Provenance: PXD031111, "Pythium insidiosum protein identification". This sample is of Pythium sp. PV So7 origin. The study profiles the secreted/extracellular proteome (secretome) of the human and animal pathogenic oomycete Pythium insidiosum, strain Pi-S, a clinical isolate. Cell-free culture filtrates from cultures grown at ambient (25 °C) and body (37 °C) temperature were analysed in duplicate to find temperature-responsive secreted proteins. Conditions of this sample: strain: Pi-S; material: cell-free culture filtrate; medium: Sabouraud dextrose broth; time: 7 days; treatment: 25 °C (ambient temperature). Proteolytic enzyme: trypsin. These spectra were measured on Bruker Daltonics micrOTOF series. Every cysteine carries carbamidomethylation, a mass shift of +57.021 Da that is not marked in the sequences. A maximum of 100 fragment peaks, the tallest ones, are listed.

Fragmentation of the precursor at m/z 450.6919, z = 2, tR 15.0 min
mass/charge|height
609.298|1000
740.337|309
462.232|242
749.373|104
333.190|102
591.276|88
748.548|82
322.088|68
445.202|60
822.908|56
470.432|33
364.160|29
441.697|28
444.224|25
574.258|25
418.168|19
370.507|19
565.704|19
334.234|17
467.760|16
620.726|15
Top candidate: CMFESAR
Match probability: 99%
Modified residues: only the fixed ones | Molecular formula: C36H57N11O12S2 | Precursor error: +7.0 ppm | Cleavages seen: 4 of 6 | Source protein: Kazal-like domain-containing protein (P43SY_011392, A0AAD5LZL2) | Position in protein: 247-253 | Stretches of unproven order: S5-R7
What each peak is: y3+ = 333.19; y4+ = 462.23; y5+ = 609.30; y6+ = 740.34; y4-H2O+ = 444.22; y4-NH3+ = 445.20